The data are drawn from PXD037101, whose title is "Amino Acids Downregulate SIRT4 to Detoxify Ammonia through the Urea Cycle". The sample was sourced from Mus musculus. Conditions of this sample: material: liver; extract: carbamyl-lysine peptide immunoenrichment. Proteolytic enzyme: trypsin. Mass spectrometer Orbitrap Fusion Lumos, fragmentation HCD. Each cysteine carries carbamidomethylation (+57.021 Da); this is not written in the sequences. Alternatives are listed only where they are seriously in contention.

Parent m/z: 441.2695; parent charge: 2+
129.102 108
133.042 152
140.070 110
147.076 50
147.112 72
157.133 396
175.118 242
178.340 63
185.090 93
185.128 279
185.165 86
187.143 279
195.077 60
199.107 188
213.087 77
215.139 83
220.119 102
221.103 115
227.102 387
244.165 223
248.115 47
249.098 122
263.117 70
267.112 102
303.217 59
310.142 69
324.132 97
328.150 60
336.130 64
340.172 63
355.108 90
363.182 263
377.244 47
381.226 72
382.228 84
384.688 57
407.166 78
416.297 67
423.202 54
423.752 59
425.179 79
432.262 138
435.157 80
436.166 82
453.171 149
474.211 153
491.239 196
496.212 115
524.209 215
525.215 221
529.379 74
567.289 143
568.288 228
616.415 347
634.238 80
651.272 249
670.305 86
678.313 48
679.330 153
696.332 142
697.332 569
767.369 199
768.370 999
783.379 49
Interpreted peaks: 616.415 (y(5)), 175.118 (y(1)), 432.262 (precursor-18^2+), 249.098 (b(2)-17), 529.379 (y(4)), 416.297 (y(3)), 336.130 (b(3)-17), 303.217 (y(2)), 248.115 (b(2)-18), 377.244 (y(6)^2+)
Candidate: QHSLLKR (very likely)
Mods: none
Cleavages seen: 6 of 6
From protein: Small ribosomal subunit protein uS19 (Rps15, P62843)
Residues: 53-59
Organism: Mus musculus